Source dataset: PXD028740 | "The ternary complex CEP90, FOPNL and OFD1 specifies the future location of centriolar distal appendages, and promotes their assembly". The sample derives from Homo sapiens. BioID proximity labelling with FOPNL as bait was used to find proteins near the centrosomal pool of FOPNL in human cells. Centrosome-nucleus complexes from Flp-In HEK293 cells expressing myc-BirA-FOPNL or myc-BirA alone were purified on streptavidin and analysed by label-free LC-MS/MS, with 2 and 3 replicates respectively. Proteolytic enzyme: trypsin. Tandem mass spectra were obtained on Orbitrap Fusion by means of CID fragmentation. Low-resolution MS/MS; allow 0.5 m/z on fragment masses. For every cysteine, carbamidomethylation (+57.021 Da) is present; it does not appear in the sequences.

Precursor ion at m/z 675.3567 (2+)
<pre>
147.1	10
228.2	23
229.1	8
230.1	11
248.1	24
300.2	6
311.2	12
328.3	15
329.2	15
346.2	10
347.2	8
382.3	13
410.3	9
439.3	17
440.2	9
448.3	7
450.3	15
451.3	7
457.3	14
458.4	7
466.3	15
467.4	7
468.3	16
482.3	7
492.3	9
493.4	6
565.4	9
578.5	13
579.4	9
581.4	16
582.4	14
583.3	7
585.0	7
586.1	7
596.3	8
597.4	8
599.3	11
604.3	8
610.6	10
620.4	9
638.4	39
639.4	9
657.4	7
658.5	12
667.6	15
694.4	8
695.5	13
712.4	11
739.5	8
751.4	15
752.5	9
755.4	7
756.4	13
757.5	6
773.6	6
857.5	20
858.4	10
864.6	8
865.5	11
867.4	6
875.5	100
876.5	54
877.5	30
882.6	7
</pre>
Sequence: VNNASLIGLGYTQ
Match probability: 99%
Formula: C59H96N16O20 | Error: +0.1 ppm | Matched intensity: 32% | Bonds covered: 7 of 12 | From protein: Non-selective voltage-gated ion channel VDAC3 (VDAC3, Q9Y277) | Protein's organism: Homo sapiens | Observed mass: 1348.699 Da
Annotation: 147.1 y1 | 230.1 y2-H2O | 248.1 y2 | 300.2 a3 | 311.2 b3-NH3 | 328.3 b3 | 382.3 b4-NH3 | 450.3 y4-H2O | 468.3 y4 or b5-H2O | 581.4 y5 | 599.3 b6 | 620.4 y6-H2O | 638.4 y6 | 639.4 y6 13C | 694.4 b7-H2O | 695.5 b7-NH3 | 712.4 b7 | 751.4 y7 | 865.5 b9-NH3 | 882.6 b9